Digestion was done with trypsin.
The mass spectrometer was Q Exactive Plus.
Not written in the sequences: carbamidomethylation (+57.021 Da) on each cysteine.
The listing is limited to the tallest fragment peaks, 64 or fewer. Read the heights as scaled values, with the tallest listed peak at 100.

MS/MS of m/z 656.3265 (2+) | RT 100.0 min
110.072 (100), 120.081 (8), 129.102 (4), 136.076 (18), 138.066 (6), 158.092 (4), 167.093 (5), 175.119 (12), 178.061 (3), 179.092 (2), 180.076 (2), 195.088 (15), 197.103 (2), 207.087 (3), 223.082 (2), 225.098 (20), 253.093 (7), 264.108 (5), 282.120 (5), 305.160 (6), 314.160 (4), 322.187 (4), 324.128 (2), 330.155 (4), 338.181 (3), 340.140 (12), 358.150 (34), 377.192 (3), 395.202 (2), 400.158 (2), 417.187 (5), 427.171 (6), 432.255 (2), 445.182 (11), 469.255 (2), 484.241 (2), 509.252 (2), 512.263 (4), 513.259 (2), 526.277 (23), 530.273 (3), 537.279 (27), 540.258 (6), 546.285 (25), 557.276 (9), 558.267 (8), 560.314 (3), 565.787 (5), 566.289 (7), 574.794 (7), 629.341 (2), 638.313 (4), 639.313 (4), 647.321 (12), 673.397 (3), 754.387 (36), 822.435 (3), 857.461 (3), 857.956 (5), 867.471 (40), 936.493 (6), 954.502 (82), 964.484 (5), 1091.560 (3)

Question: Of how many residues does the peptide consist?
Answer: 11 residues.

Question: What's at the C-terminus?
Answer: R, arginine.

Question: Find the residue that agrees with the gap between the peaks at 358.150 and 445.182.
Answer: That is a gap of 87.032, so it matches serine (S) (residue mass 87.032).

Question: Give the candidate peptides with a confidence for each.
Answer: YGHSLVEGFFR
P(correct): 0.99

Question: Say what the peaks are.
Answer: y1 = 175.119 | y2 = 322.187 | y3 = 469.255 | y4 = 526.277 | y6 = 754.387 | y7 = 867.471 | y8 = 954.502 | y9 = 1091.560 | y9^2 = 546.285 | y10^2 = 574.794 | b3 = 358.150 | b4 = 445.182 | b5 = 558.267 | y1-NH3 = 158.092 | y2-NH3 = 305.160 | y4-NH3 = 509.252 | y8-H2O = 936.493 | y9-H2O^2 = 537.279 | y10-H2O^2 = 565.787 | b3-H2O = 340.140 | b4-H2O = 427.171 | b5-H2O = 540.258 | a3 = 330.155 | a4 = 417.187 | a5 = 530.273 | prec-H2O^2 = 647.321 | int GH-CO = 167.093 | int GH = 195.088 | int HS-CO = 197.103 | int HS-H2O = 207.087 | int HS = 225.098 | int GHS-H2O = 264.108 | int GHS = 282.120 | int HSL = 338.181 | int GHSL = 395.202 | immonium H = 110.072 | immonium F = 120.081 | immonium Y = 136.076 | y10-H2O^2 iso1 = 566.289
Probable second peptide in the scan: DHAIRPYNYYLQLSGR (3+, m/z 656.00): b2 = 253.093 | b3 = 324.128 | y4 = 432.255 | y5 = 560.314 | y6 = 673.397